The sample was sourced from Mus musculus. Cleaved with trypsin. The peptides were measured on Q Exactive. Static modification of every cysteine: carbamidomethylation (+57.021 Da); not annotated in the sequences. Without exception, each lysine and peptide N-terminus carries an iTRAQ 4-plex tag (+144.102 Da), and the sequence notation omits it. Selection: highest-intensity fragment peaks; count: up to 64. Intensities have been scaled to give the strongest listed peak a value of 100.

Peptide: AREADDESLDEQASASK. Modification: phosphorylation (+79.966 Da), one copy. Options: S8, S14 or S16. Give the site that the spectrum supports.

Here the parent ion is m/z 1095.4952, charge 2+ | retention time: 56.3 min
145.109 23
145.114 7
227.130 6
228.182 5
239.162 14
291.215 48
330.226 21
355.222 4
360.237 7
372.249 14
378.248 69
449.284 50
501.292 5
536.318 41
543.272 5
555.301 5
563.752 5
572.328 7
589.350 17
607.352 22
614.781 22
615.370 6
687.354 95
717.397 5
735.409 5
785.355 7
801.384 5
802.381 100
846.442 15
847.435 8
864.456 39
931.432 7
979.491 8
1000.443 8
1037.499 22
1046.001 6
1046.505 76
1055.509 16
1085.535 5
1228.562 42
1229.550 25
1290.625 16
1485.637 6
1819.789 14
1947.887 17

Result: site S8, AREADDES(+79.97)LDEQASASK. A fit to y4 at 536.318, y5 at 607.352 and y7 at 864.456 is obtained with S8 and not with S14. The ions y2 at 378.248, y3 at 449.284 and y4 at 536.318 fit S8 and not S16.

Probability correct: 99%
Fragment ions: 145.109 tag ion; 291.215 y1; 355.222 b2-NH3; 360.237 y2-H2O; 372.249 b2; 378.248 y2; 449.284 y3; 501.292 b3; 536.318 y4; 555.301 b4-NH3; 572.328 b4; 589.350 y5-H2O; 607.352 y5; 614.781 b10-H3PO4(2+); 687.354 b5; 717.397 y6-H2O; 735.409 y6; 785.355 b6-NH3; 802.381 b6; 846.442 y7-H2O; 847.435 y7-NH3; 864.456 y7; 931.432 b7; 979.491 y8; 1000.443 b8-H3PO4; 1046.505 p-H3PO4(2+); 1228.562 b10-H3PO4; 1290.625 y11-H3PO4